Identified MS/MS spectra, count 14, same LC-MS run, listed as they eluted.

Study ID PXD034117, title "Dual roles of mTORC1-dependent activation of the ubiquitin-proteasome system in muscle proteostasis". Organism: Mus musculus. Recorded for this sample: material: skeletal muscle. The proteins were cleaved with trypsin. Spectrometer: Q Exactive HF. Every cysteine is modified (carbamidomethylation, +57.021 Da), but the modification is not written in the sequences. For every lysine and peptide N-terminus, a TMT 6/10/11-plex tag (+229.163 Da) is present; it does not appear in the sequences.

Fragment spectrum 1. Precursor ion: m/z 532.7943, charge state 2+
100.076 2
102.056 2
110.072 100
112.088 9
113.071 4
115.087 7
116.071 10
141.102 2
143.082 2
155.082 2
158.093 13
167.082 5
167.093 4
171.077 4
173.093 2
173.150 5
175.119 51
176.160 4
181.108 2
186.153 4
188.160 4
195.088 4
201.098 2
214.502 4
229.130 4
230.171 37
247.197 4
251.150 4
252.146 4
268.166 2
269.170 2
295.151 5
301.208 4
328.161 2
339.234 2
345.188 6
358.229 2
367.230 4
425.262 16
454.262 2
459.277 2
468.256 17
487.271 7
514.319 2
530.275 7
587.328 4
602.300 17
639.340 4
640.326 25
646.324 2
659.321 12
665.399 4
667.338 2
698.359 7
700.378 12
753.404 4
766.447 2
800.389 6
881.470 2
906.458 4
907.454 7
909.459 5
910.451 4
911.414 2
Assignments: y1 175.12; y3 425.26; y6 698.36; b1 367.23; b2 454.26; b4 640.33; b5 753.40; y1-NH3 158.09; y2-NH3 295.15; a1 339.23; internal-LH 251.15; imm H 110.07; imm R-NH3 112.09; intact tag 230.17
Rank 1: HSADLHR
ID confidence: probable, 95%
Next best: none in contention
From protein: Oxidoreductase NAD-binding domain-containing protein 1 (Oxnad1, Q8VE38); Position in protein: 189-195; Precursor neutral mass: 1063.574 Da

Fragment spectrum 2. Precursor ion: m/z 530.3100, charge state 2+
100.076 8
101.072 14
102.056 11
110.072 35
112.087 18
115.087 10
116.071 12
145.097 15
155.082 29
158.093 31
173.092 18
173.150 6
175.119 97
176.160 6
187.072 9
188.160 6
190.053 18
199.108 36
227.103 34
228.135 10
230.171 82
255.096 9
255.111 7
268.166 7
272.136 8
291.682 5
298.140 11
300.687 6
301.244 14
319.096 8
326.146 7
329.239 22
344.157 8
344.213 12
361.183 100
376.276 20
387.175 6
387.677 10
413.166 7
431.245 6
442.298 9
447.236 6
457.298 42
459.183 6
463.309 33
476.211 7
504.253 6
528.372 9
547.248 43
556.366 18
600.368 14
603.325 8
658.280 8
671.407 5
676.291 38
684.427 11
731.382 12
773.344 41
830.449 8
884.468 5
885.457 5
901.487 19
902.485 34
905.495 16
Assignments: y1 175.12; y4 504.25; y5 603.33; y6 731.38; b1 329.24; b2 457.30; b3 556.37; b4 684.43; y1-NH3 158.09; y2-NH3 272.14; a1 301.24; a3 528.37; imm Q 101.07; imm R-NH3 112.09; intact tag 230.17
Rank 1: VQVQSNR
ID confidence: secure, 99%
Next best: none in contention
From protein: Microtubule-actin cross-linking factor 1, isoforms 1/2/3/4 (Macf1, Q9QXZ0); Position in protein: 246-252; Precursor neutral mass: 1058.605 Da

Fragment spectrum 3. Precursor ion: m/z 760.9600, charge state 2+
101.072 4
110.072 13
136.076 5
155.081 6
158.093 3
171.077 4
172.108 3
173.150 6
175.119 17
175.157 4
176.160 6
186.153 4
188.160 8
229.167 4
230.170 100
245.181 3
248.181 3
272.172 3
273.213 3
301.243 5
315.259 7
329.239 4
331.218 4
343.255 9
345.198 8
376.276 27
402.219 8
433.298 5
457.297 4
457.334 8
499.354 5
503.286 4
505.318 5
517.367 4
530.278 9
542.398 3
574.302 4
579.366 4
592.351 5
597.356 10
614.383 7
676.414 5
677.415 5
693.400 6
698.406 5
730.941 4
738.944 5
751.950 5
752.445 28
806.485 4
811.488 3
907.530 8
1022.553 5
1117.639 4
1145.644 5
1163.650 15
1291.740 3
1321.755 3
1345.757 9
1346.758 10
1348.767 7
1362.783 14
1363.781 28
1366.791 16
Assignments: y1 376.28; y2 505.32; y3 592.35; y4 693.40; y5 806.49; y6 907.53; y7 1022.55; b1 343.26; b2 499.35; b3 614.38; b8 1145.64; b3-NH3 597.36; b4-NH3 698.41; b5-NH3 811.49; a1 315.26; a8 1117.64; precursor-H2O^2 751.95; precursor-NH3^2 752.45; intact tag 230.17
Rank 1: LRDTLTSEK
ID confidence: secure, 99%
Next best: none in contention
From protein: Calcyclin-binding protein (Cacybp, Q9CXW3); Position in protein: 27-35; Precursor neutral mass: 1519.905 Da

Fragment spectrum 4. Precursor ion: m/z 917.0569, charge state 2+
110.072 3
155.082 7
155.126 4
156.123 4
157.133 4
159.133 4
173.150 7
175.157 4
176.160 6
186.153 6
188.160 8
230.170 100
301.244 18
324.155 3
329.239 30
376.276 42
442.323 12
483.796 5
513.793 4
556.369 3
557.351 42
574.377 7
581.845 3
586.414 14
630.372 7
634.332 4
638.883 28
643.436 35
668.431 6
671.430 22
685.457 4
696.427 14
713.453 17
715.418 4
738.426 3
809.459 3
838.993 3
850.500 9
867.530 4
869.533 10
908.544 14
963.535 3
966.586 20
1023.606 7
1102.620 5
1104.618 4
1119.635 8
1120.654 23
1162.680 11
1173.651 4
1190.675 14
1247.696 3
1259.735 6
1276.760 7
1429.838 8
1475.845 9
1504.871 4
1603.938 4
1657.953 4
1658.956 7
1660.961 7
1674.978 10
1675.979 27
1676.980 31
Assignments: y1 376.28; y3 586.41; y4 643.44; y6 869.53; y7 966.59; y7^2 483.80; y8 1023.61; y9 1120.65; y10 1276.76; y10^2 638.88; y12 1504.87; b1 329.24; b2 442.32; b3 557.35; b4 713.45; b6 867.53; b9 1190.68; b10 1247.70; y10-NH3 1259.74; y10-NH3^2 630.37; b4-NH3 696.43; b6-NH3 850.50; b9-NH3 1173.65; a1 301.24; a4 685.46; a9 1162.68; precursor-NH3^2 908.54; internal-PG 155.08; internal-PPE 324.16; intact tag 230.17
Rank 1: VLDRPGPPEGPLK
ID confidence: secure, 99%
Next best: none in contention
From protein: Titin (Ttn, A2ASS6); Position in protein: 26587-26599; Precursor neutral mass: 1832.099 Da

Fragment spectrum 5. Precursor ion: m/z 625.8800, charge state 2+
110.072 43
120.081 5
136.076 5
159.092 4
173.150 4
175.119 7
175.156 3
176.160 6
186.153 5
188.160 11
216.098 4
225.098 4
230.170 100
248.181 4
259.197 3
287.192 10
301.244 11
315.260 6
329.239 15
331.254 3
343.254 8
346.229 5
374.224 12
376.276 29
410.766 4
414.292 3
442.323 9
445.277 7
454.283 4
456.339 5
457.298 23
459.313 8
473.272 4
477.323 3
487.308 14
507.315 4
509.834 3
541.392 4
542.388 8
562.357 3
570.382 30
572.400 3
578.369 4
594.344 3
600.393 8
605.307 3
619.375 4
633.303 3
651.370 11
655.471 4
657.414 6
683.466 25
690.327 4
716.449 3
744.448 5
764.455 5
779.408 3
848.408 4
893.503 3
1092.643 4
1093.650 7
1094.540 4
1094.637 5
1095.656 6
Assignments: y1 376.28; y2 507.32; y3 594.34; y4 651.37; y5 764.46; b1 287.19; b2 374.22; b3 487.31; b4 600.39; b5 657.41; b6 744.45; a1 259.20; a2 346.23; a3 459.31; a4 572.40; a6 716.45; intact tag 230.17
Rank 1: GSLLGSMK
ID confidence: probable, 90%
Next best: none in contention
From protein: Junctophilin-1 (Jph1, Q9ET80); Position in protein: 215-222; Precursor neutral mass: 1249.745 Da

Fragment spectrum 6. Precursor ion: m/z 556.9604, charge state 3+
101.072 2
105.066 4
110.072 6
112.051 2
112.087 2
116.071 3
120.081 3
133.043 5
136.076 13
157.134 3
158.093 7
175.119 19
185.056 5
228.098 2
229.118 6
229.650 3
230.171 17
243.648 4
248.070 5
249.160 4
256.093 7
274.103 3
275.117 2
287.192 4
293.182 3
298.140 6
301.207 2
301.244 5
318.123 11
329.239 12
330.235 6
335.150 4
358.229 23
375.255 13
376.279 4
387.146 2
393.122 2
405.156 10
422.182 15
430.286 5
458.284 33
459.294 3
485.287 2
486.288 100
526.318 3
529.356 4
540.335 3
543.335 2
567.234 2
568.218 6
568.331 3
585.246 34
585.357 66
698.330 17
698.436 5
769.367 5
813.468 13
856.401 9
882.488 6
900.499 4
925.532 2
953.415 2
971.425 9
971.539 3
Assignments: y1 175.12; y2 335.15; y3 422.18; y4 585.25; y5 698.33; y6 769.37; y7 856.40; y8 971.43; b1 287.19; b2 358.23; b3 486.29; b4 585.36; b5 698.44; b6 813.47; b7 900.50; b8 971.54; y1-NH3 158.09; y2-NH3 318.12; y3-NH3 405.16; y4-H2O 567.23; y4-NH3 568.22; y8-H2O 953.42; b4-NH3 568.33; b7-H2O 882.49; a2 330.24; internal-LD 229.12; internal-SC 248.07; internal-DSA-H2O 256.09; internal-DSA 274.10; imm Q 101.07; imm R-NH3 112.09; imm C(cam) 133.04; imm Y 136.08; intact tag 230.17
Rank 1: GAQVLDSAIYSCR
ID confidence: secure, 99%
Next best: none in contention
From protein: Obscurin (Obscn, A2AAJ9); Position in protein: 2213-2225; Precursor neutral mass: 1667.859 Da

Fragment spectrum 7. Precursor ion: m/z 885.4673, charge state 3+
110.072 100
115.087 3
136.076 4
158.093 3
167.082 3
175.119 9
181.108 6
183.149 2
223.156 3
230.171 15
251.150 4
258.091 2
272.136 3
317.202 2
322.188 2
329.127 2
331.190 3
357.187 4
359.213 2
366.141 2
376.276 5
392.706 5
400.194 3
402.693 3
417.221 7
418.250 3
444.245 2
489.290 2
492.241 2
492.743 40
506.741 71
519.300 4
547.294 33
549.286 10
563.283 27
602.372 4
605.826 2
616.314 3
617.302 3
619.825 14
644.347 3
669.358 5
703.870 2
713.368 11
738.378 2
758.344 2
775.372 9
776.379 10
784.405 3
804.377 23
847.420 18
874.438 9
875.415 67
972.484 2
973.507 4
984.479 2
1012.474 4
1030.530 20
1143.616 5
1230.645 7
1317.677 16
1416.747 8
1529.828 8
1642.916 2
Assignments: y1 175.12; y3 417.22; y5 617.30; y7 775.37; y8 874.44; y9 973.51; y10 1030.53; y11 1143.62; y12 1230.65; y13 1317.68; y14 1416.75; y15 1529.83; y16 1642.92; b1 317.20; b2 418.25; b3 547.29; b4 644.35; b5 804.38; b6 875.42; b7 1012.47; b7^2 506.74; b8^2 563.28; b9^2 619.83; b10^2 669.36; y1-NH3 158.09; y2-NH3 272.14; y3-NH3 400.19; y7-NH3 758.34; b11-H2O^2 703.87; a3 519.30; a5 776.38; a6 847.42; a7 984.48; internal-HL-CO 223.16; internal-HL 251.15; internal-PC 258.09; internal-AHL 322.19; internal-PCA 329.13; imm H 110.07; intact tag 230.17
Rank 1: STEPCAHLLVSSIGVVGTAEQNR
ID confidence: secure, 99%
Next best: none in contention
Precursor neutral mass: 2653.380 Da

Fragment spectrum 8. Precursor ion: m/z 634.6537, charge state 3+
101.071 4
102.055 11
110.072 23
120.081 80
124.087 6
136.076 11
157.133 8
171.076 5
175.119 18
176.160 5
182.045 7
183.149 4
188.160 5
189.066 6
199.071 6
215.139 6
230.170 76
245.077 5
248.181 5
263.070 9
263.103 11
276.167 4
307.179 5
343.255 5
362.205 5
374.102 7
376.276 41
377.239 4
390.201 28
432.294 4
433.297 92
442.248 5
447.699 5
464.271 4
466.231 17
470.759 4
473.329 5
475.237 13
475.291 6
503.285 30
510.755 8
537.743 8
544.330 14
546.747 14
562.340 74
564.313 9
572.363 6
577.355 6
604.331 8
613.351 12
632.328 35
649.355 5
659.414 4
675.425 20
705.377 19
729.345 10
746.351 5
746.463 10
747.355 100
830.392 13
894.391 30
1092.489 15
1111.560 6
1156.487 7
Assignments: y1 376.28; y2 433.30; y3 562.34; y4 675.43; y5 746.46; b1 390.20; b2 503.29; b3 632.33; b4 747.36; b5 894.39; b7 1156.49; y3-H2O 544.33; b4-H2O 729.35; b5-CH4SO 830.39; b7-CH4SO 1092.49; a1 362.21; a2 475.29; a3 604.33; internal-ED 245.08; internal-DM[Oxidation] 263.07; internal-FD 263.10; imm E 102.06; imm F 120.08; intact tag 230.17
Rank 1: CLEDM[Oxidation]FDALEGK
ID confidence: secure, 99%
Next best: none in contention
From protein: Carnitine O-palmitoyltransferase 2, mitochondrial (Cpt2, P52825); Position in protein: 643-654; Precursor neutral mass: 1900.939 Da

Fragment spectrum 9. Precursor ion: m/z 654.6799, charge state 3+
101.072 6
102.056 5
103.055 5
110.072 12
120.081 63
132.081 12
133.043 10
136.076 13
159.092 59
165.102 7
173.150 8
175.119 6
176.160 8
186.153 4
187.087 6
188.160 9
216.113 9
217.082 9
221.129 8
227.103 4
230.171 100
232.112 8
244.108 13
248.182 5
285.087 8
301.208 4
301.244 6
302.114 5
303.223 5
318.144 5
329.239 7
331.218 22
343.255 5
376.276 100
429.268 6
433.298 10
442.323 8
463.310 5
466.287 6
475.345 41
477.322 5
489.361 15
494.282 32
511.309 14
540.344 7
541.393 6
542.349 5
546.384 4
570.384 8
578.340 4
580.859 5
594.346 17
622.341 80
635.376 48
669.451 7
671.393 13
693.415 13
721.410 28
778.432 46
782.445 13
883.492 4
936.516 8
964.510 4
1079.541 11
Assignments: y1 376.28; y2 475.35; y3 635.38; y4 782.45; y5 883.49; b1 331.22; b2 494.28; b3 622.34; b4 721.41; b5 778.43; b6 964.51; b7 1079.54; a1 303.22; a2 466.29; a3 594.35; a4 693.42; a6 936.52; internal-GW-CO 216.11; internal-DT 217.08; internal-GW 244.11; internal-WD 302.11; imm Q 101.07; imm F 120.08; imm C(cam) 133.04; imm Y 136.08; imm W 159.09; intact tag 230.17
Rank 1: TYQVGWDTFCVK
ID confidence: secure, 99%
Next best: none in contention
From protein: Collagen alpha-1(XII) chain (Col12a1, Q60847); Position in protein: 2214-2225; Precursor neutral mass: 1961.018 Da

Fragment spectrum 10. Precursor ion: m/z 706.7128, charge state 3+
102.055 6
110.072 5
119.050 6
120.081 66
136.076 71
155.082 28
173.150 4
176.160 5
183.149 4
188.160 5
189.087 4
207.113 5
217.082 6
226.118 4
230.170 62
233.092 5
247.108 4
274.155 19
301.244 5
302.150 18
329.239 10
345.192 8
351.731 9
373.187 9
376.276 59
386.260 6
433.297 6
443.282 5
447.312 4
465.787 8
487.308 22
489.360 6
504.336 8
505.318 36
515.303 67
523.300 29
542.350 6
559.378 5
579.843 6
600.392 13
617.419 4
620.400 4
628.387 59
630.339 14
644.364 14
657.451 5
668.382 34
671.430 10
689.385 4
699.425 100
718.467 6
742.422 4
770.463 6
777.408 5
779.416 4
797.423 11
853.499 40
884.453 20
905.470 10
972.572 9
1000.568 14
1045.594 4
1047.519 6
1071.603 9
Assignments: y1 376.28; y2 505.32; y3 668.38; y4 797.42; y5 884.45; y6 1047.52; b1 329.24; b2 386.26; b3 515.30; b4 628.39; b5 699.43; b7 853.50; b8 1000.57; b9 1071.60; y4-H2O 779.42; a1 301.24; a3 487.31; a4 600.39; a5 671.43; a8 972.57; internal-PG 155.08; internal-SE-CO 189.09; internal-SE 217.08; internal-APG 226.12; internal-PGF 302.15; internal-APGF 373.19; imm E 102.06; imm F 120.08; imm Y 136.08; intact tag 230.17
Rank 1: VGEIAPGFAYSEYEK
ID confidence: secure, 99%
Next best: none in contention
From protein: Titin (Ttn, A2ASS6); Position in protein: 1204-1218; Precursor neutral mass: 2117.117 Da

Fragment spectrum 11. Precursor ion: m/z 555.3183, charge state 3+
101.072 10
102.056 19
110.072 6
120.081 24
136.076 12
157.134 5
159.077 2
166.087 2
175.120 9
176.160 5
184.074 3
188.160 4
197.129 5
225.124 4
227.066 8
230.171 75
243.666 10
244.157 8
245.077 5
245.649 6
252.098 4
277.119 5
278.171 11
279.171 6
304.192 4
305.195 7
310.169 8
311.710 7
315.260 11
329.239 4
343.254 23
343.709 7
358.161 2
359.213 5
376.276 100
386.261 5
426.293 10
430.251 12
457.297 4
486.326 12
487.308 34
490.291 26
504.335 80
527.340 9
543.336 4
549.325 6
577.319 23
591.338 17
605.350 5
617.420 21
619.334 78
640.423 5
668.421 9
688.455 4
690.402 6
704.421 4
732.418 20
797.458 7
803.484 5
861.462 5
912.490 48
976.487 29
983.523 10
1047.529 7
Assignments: y1 376.28; y2 504.34; y3 617.42; y4 688.46; y5 803.48; b1 343.25; b2 490.29; b3 619.33; b4 732.42; b5 861.46; b6 976.49; b7 1047.53; y2-H2O 486.33; y2-NH3 487.31; y2-NH3^2 244.16; b2-CH4SO 426.29; b4-CH4SO 668.42; b5-CH4SO 797.46; b6-CH4SO 912.49; b7-CH4SO 983.52; a1 315.26; a3 591.34; a4 704.42; internal-ED-H2O 227.07; internal-ED 245.08; internal-LED 358.16; imm Q 101.07; imm E 102.06; intact tag 230.17
Rank 1: LM[Oxidation]ELEDALQK
ID confidence: secure, 99%
Next best: none in contention
From protein: Keratin, type II cytoskeletal 75 (Krt75, Q8BGZ7); Position in protein: 414-423; Precursor neutral mass: 1662.933 Da

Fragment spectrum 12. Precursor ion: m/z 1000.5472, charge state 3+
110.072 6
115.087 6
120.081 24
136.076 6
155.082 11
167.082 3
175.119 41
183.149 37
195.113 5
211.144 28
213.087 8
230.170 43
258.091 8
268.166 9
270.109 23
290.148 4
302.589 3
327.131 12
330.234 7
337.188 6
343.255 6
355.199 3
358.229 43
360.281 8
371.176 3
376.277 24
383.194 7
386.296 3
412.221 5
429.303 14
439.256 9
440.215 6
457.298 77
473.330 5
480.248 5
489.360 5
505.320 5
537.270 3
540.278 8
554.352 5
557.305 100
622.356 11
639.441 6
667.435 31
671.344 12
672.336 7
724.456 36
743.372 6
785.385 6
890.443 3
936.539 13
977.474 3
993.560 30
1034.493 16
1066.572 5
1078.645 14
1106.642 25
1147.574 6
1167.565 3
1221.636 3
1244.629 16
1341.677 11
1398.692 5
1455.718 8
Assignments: y1 175.12; y2 290.15; y5 557.31; y6 672.34; y7 743.37; y8 890.44; y9 977.47; y10 1034.49; y11 1147.57; y12 1244.63; y13 1341.68; y13^2 671.34; y14 1398.69; y15 1455.72; b1 358.23; b2 457.30; b3 554.35; b4 667.44; b5 724.46; b7 936.54; b8 993.56; b9 1106.64; y5-NH3 540.28; a1 330.23; a2 429.30; a4 639.44; a9 1078.65; internal-GP 155.08; internal-PL-CO 183.15; internal-PP 195.11; internal-PL 211.14; internal-PD 213.09; internal-PLG 268.17; internal-GPD 270.11; internal-GPDG 327.13; internal-PLGS 355.20; internal-LGPD 383.19; internal-PLLD 439.26; internal-PLGPD 480.25; internal-PLGPDG 537.27; imm F 120.08; intact tag 230.17
Rank 1: QVPLGPDGLPLLDGGPPLGSFADGPLDR
ID confidence: secure, 99%
Next best: none in contention
From protein: Splicing regulator ARVCF (Arvcf, P98203); Position in protein: 139-166; Precursor neutral mass: 2998.620 Da

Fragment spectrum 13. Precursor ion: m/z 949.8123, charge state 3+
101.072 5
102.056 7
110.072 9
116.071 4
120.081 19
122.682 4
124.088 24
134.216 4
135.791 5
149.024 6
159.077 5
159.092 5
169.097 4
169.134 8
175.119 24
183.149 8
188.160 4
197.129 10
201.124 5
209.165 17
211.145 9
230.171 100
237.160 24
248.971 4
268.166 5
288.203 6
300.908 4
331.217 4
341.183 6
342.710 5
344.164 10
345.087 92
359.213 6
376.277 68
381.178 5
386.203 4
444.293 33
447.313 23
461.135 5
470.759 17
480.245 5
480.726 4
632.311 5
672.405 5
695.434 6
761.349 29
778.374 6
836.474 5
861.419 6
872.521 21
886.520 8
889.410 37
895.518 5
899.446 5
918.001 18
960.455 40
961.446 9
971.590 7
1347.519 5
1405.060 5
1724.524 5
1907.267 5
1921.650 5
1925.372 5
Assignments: y1 175.12; y2 288.20; y4 444.29; y6 672.41; y8 872.52; y9 971.59; b1 359.21; b4 632.31; b5 761.35; b6 889.41; b7 960.46; a1 331.22; a6 861.42; internal-APV 268.17; internal-PVM[Oxidation] 344.16; imm Q 101.07; imm E 102.06; intact tag 230.17
Rank 1: EEGSEQAPVM[Oxidation]SEDELVSIIDGVLR
ID confidence: probable, 90%
Next best: none in contention
From protein: Multiple coagulation factor deficiency protein 2 homolog (Mcfd2, Q8K5B2); Position in protein: 102-125; Precursor neutral mass: 2846.415 Da

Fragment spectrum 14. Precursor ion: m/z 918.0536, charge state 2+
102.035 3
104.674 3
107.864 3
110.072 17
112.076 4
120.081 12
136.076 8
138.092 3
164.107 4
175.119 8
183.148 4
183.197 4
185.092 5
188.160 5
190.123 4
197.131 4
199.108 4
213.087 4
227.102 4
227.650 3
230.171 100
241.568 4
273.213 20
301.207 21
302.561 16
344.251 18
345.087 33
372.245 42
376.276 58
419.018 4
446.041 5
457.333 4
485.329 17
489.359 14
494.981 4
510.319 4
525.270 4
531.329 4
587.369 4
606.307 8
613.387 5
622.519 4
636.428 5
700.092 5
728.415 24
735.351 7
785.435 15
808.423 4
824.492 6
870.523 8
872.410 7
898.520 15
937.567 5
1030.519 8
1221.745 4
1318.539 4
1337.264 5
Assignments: y1 376.28; y2 489.36; y3 636.43; y5 824.49; y6 937.57; b1 301.21; b2 372.25; b3 485.33; b4 613.39; b5 728.42; b6 785.44; b7 898.52; a1 273.21; a2 344.25; a3 457.33; a7 870.52; imm F 120.08; intact tag 230.17
Rank 1: AAIQDGLLGMFLK
ID confidence: secure, 99%
Next best: none in contention
From protein: ER membrane protein complex subunit 1 (Emc1, Q8C7X2); Position in protein: 478-490; Precursor neutral mass: 1834.093 Da